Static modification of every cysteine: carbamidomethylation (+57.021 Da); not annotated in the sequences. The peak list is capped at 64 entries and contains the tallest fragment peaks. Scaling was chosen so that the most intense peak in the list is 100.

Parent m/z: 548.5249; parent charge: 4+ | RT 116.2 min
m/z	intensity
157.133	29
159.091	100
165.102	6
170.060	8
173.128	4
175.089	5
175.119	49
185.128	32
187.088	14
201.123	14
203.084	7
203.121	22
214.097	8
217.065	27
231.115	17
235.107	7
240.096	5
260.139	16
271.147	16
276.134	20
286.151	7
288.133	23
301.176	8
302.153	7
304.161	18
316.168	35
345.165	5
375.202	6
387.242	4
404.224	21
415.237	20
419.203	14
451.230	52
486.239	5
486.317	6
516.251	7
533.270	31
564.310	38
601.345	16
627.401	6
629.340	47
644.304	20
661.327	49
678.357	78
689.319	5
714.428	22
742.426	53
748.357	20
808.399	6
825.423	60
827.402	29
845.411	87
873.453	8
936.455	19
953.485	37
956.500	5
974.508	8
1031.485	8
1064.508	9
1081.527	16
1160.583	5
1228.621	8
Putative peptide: DFRPLLMTWWPSQETQR (prob. 99%)
Monoisotopic mass: 2190.0680 Da; Precursor mass error: +1.1 ppm; Matched intensity: 50%; Bonds covered: 13 of 16; Source protein: Glucosyltransferase-I (gtfB, P08987); Protein's organism: Streptococcus mutans; Order not fixed by the main ion series: D1-R3, T15-Q16
Labelled peaks:
157.133	29	?
159.091	100	imm. W
165.102	6	?
170.060	8	?
173.128	4	?
175.089	5	?
175.119	49	y1
185.128	32	?
187.088	14	?
201.123	14	?
203.084	7	?
203.121	22	?
214.097	8	?
217.065	27	?
231.115	17	?
235.107	7	a2
240.096	5	?
260.139	16	internal TW-CO
271.147	16	?
276.134	20	?
286.151	7	y2-NH3
288.133	23	internal TW
301.176	8	?
302.153	7	?
304.161	18	?
316.168	35	?
345.165	5	?
375.202	6	?
387.242	4	?
404.224	21	y3
415.237	20	?
419.203	14	b3
451.230	52	?
486.239	5	?
486.317	6	?
516.251	7	b4
533.270	31	y4
564.310	38	?
601.345	16	a5
627.401	6	?
629.340	47	b5
644.304	20	y5-NH3
661.327	49	y5
678.357	78	?
689.319	5	?
714.428	22	a6
742.426	53	b6
748.357	20	y6
808.399	6	?
825.423	60	?
827.402	29	y7-H2O
845.411	87	y7
873.453	8	b7
936.455	19	b15-NH3²⁺
953.485	37	?
956.500	5	b8-H2O
974.508	8	b8
1031.485	8	y8
1064.508	9	?
1081.527	16	?
1160.583	5	b9
1228.621	8	?
Likely interfering peptide: LAMVFQQFNLFER (3+), giving b2 185.128, y2 304.161, b3 316.168, b4 415.237, y3 451.230, y4 564.310, y5 678.357, y6 825.423, y7 953.485

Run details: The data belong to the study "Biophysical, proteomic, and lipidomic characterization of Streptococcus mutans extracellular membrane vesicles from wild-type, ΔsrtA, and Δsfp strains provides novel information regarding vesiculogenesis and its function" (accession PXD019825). This sample is of Streptococcus mutans serotype C origin. Conditions of this sample: material: cytoplasmic membrane; medium: Terleckyj defined medium; genotype: srtA deletion. Proteins were cut into peptides with trypsin. Recorded on Q Exactive HF.